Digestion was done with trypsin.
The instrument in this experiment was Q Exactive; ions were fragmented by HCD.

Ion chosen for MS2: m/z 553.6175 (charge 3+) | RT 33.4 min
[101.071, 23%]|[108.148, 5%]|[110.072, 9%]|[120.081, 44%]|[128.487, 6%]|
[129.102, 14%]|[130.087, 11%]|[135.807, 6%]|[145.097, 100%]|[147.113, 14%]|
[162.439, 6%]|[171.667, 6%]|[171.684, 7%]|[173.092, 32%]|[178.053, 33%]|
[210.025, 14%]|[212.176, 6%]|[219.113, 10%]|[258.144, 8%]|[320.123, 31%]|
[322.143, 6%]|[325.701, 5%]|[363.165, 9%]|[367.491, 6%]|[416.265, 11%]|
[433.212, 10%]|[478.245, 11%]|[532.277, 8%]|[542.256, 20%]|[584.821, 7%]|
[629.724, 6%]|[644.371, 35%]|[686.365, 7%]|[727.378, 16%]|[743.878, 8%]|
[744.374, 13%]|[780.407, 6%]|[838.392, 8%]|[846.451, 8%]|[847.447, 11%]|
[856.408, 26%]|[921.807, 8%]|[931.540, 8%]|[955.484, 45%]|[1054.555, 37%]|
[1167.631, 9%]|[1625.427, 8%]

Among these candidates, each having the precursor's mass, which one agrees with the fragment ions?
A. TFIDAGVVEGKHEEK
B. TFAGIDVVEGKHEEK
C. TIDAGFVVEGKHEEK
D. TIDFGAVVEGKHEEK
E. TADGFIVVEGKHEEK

E, TADGFIVVEGKHEEK.

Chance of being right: 99%
Assigned peaks: 110.072 is Imm-H | 120.081 is Imm-F | 129.102 is y1-H2O | 130.087 is y1-NH3 | 145.097 is a2 | 147.113 is y1 | 173.092 is b2 | 258.144 is y2-H2O | 320.123 is DGF internal | 478.245 is y8²⁺ | 542.256 is y4 | 686.365 is y12²⁺ | 727.378 is y6 | 743.878 is y13²⁺ | 744.374 is y13²⁺ 13C | 838.392 is y7-H2O | 856.408 is y7 | 955.484 is y8 | 1054.555 is y9 | 1167.631 is y10